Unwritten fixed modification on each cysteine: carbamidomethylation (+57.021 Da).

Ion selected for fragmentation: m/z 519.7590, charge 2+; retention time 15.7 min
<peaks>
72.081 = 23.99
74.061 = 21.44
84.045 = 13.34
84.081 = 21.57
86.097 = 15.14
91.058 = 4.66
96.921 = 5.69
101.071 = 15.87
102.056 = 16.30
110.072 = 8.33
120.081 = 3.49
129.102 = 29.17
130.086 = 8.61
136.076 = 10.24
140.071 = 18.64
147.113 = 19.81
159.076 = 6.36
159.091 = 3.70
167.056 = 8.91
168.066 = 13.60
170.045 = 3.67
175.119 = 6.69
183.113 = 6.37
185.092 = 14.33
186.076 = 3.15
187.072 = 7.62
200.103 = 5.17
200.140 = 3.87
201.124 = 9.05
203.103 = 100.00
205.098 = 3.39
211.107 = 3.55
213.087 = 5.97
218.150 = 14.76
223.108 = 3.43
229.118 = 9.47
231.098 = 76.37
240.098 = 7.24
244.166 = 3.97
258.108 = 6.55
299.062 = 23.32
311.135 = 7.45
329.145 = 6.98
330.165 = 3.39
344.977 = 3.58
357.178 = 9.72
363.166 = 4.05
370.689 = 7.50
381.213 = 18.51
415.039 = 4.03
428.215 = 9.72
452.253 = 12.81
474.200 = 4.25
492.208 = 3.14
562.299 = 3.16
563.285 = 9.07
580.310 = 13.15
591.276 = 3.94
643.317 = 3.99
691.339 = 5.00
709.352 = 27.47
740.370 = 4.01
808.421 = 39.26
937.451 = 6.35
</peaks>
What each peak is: y(1) +K = 147.11; y(2) +A = 218.15; y(3) +Y = 381.21; y(4) +A = 452.25; y(5) +Q = 580.31; y(6) +E = 709.35; y(7) +V = 808.42; b(2) +TE = 231.10; b(3) +V = 330.17; y(1)-H2O = 129.10; y(1)-NH3 = 130.09; y(2)-H2O = 200.14; y(2)-NH3 = 201.12; y(5)-NH3 = 563.29; y(6)-H2O = 691.34; b(2)-H2O = 213.09; a(1) = 74.06; a(2) = 203.10; int(QA) = 200.10; int(EV-H2O) = 211.11; int(EV) = 229.12; int(EQ-H2O) = 240.10; int(EQ) = 258.11; int(EQA-H2O) = 311.14; int(EQA) = 329.15; int(VEQ) = 357.18; int(QAY) = 363.17; int(VEQA) = 428.22; int(EQAY) = 492.21; immonium V = 72.08; immonium E-H2O = 84.05; immonium K-NH3 = 84.08; immonium Q = 101.07; immonium E = 102.06; immonium Y = 136.08
Candidate peptides:
* TEVEQAYAK	99%
Formula: C45H71N11O17 | Precursor error: +0.5 ppm | Intensity explained: 74% | Backbone bonds with an ion: 7 of 8 | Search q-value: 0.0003 | Source protein: Cdc42-interacting protein 4 (TRIP10, Q15642) | Position in protein: 36-44 | Neutral mass: 1037.503 Da

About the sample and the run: The biological source of the sample is Homo sapiens. Conditions of this sample: strain: HEK293; material: cultured cells; genotype: expressing SELENON R189* nonsense variant (FLAG-tagged); treatment: sodium selenite; dose: 1 µM; extract: FLAG immunoprecipitation, gel-separated. Protein cleavage by trypsin. Fragment spectra were generated by HCD and measured on Q Exactive.